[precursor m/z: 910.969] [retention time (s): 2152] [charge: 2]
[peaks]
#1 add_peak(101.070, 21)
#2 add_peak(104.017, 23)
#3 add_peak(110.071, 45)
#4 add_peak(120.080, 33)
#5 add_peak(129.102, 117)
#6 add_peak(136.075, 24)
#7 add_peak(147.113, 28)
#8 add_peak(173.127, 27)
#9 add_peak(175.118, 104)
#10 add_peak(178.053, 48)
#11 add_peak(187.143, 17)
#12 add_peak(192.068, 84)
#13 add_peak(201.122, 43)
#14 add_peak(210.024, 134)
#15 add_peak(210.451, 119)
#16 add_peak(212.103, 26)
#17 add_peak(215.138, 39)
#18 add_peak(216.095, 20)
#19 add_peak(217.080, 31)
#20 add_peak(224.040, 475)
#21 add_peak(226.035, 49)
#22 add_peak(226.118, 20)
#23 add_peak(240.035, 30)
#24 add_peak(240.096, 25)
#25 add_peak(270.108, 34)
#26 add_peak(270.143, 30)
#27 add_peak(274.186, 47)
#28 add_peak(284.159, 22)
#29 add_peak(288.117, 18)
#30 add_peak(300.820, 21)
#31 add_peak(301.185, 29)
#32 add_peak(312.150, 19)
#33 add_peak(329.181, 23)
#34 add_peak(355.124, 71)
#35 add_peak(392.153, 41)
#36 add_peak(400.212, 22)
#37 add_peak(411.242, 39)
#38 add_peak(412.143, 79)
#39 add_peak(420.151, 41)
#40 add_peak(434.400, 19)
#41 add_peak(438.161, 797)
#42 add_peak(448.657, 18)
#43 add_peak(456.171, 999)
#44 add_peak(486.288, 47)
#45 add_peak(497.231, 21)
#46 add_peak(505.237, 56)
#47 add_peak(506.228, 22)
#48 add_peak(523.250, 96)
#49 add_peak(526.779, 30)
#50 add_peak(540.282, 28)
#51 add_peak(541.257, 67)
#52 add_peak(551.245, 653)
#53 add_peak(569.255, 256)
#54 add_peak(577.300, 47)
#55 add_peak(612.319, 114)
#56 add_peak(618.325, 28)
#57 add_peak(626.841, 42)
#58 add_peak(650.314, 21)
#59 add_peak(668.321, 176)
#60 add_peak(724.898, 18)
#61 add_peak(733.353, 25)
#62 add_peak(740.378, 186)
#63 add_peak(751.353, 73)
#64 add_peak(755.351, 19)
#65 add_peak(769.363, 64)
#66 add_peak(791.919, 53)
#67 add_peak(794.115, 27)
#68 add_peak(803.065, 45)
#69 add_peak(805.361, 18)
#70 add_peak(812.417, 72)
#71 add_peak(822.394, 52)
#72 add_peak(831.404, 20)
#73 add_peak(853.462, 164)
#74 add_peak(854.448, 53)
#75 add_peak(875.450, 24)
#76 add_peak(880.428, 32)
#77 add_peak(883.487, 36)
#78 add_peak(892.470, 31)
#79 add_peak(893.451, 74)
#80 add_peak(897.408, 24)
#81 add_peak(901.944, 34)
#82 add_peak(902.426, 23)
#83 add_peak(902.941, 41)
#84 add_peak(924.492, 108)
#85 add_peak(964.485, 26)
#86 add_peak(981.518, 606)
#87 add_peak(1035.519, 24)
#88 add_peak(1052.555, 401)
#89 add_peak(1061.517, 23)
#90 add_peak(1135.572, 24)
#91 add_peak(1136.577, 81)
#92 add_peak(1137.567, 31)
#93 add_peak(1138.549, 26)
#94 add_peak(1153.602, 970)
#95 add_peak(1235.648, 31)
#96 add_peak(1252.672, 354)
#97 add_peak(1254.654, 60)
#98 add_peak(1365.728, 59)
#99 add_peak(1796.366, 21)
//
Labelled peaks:
y1 +R: 175.118
y2 +V: 274.186
y3 +H: 411.242
y5 +SN: 612.319
y6 +Q: 740.378
y7 +I: 853.462
y8 +A: 924.492
y9 +G: 981.518
y10 +A: 1052.555
y10^2: 526.779
y11 +T: 1153.602
y11^2: 577.300
y12 +V: 1252.672
y12^2: 626.841
b3 +(-17.03)-QGA: 240.096
b4 +D: 355.124
b5 +T: 456.171
b6 +L: 569.255
b7 +V: 668.321
b8 +T: 769.363
y9-17: 964.485
y10-17: 1035.519
y11-17: 1136.577
y12-17: 1235.648
y12-17^2: 618.325
y14-18^2: 724.898
b5-18: 438.161
b6-18: 551.245
b7-18: 650.314
b8-18: 751.353
b9-18: 822.394
a3: 212.103
a6: 541.257
internal VT-28: 173.127
internal TL-28: 187.143
internal VT: 201.122
internal TL: 215.138
internal QS: 216.095
internal DT: 217.080
internal ADT-18: 270.108
internal ADT: 288.117
internal IQS: 329.181
immonium Q: 101.070
immonium H: 110.071
Assignment: (-17.03)-QGADTLVTAGAIQSNHVR (99%)
Mods: cyclisation to pyroglutamate on the N-terminus | Molecular formula: C76H125N25O27 | Precursor neutral mass: 1819.923 Da

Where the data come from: Proteins were cut into peptides with trypsin. Measurements were performed with Q Exactive HF as the instrument.